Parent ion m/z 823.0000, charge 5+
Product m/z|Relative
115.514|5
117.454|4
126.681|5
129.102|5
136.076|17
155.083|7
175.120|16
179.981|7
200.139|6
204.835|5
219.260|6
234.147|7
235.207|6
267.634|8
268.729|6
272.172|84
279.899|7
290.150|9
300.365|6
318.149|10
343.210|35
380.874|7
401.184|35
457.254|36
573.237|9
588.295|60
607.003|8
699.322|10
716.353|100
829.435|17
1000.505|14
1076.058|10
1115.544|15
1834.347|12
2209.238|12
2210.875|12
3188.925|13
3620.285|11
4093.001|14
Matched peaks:
| m/z | ion |
|---|---|
| 175.120 | y1 |
| 272.172 | y2 |
| 343.210 | y3 |
| 457.254 | y4 |
| 588.295 | y5 |
| 716.353 | y6 |
| 829.435 | y7 |
| 1000.505 | y9 |
| 699.322 | y6-NH3 |
| 155.083 | internal PG |
| 318.149 | internal PGY |
| 136.076 | imm. Y |
Possible peptides:
- VHVNHSPSISTPAHSIPGSHAMYVPGYTAN[+0.9840]GNIQMNAPR (tentative, 60%)
- something unlisted (tentative, 40%)
Measured neutral mass: 4109.964 Da

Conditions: organism=Homo sapiens. The proteins were cleaved with trypsin. The data were collected using HCD fragmentation.